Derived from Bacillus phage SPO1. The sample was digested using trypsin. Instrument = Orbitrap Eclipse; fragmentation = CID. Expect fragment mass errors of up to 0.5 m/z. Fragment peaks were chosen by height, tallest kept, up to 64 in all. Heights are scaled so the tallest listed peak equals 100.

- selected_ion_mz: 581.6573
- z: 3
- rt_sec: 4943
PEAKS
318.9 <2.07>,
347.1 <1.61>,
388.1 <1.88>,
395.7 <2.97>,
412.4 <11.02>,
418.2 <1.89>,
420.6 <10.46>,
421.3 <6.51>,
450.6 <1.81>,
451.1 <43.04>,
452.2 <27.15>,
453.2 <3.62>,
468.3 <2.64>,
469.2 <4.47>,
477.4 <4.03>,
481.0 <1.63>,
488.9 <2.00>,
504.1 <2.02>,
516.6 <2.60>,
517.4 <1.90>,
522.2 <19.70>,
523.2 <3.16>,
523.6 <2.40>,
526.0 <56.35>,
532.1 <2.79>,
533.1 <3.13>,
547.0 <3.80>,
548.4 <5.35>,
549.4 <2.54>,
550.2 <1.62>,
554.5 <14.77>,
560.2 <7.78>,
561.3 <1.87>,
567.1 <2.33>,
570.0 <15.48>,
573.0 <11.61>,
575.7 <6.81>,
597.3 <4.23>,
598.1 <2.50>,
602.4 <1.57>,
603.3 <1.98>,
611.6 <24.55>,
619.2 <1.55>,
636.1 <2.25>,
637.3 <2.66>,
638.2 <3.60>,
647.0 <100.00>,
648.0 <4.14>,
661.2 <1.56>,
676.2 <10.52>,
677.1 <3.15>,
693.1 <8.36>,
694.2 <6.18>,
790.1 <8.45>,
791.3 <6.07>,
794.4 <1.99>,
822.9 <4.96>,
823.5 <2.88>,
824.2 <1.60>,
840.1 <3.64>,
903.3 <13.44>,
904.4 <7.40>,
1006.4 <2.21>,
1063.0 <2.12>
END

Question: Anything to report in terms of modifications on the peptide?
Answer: Yes: a TMTpro tag on the N-terminus, oxidation on M6 and a TMTpro tag on K10.

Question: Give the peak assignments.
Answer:
y1	451.1
y2	522.2
y4	693.1
y5 2+	420.6
b1	418.2
b3	661.2
b5	903.3
b6 2+	526.0
b7 2+	554.5
b8 2+	611.6
b9 2+	647.0
y4-NH3	676.2
y2 M+1	523.2
y4-NH3 M+1	677.1
b5 M+1	904.4

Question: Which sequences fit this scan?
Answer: (tmtpro)-LDQEIM(ox)GNAK(tmtpro) (prob. 0.99)